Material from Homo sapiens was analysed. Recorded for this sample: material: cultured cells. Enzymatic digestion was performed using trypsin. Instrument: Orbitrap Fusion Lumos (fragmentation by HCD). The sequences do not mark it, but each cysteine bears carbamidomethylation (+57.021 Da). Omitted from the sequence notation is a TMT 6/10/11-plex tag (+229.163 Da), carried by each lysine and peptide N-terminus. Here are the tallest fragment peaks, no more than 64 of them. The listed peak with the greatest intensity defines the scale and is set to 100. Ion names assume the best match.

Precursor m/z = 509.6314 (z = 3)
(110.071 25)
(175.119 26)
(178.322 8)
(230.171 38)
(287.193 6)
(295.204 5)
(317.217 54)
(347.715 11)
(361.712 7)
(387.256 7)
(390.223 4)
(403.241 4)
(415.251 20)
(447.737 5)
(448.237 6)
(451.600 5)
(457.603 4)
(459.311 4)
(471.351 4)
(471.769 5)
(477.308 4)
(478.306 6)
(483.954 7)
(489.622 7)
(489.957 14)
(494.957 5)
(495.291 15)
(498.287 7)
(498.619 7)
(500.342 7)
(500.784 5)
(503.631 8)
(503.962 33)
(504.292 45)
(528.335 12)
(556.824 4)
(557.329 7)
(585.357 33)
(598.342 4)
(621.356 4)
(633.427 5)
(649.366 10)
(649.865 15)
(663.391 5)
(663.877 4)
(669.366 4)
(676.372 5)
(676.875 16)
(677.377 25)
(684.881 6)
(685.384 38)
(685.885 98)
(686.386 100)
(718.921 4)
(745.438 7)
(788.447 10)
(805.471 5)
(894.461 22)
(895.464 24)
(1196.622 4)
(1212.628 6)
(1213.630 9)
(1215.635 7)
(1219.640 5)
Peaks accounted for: 175.119 (y1 +R), 633.427 (y3 +TK), 317.217 (y3^2), 805.471 (y5 +GD), 403.241 (y5^2), 471.769 (y6^2 +H), 556.824 (y8^2 +LG), 287.193 (b1 +G), 415.251 (b2 +Q), 528.335 (b3 +L), 585.357 (b4 +G), 361.712 (b5^2 +H), 390.223 (b6^2 +G), 894.461 (b7 +D), 447.737 (b7^2), 788.447 (y5-NH3), 387.256 (a2), 500.342 (a3), 503.631 (p-H2O^3), 503.962 (p-NH3^3), 110.071 (imm H), 230.171 (whole tag), 504.292 (p-NH3^3 isotope), 895.464 (b7 isotope)
First choice: GQLGHGDTKR - 99%
Modified residues: only the fixed ones | Molecular formula: C59[13C]8H113N19[15N]2O19 | Precursor mass error: -0.5 ppm | Intensity explained: 45% | Bond coverage: 8 of 9 | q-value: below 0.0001 | Source protein: Protein RCC2 (RCC2, Q9P258) | Observed mass: 1525.872 Da | Residues whose order the peaks leave open: T8-K9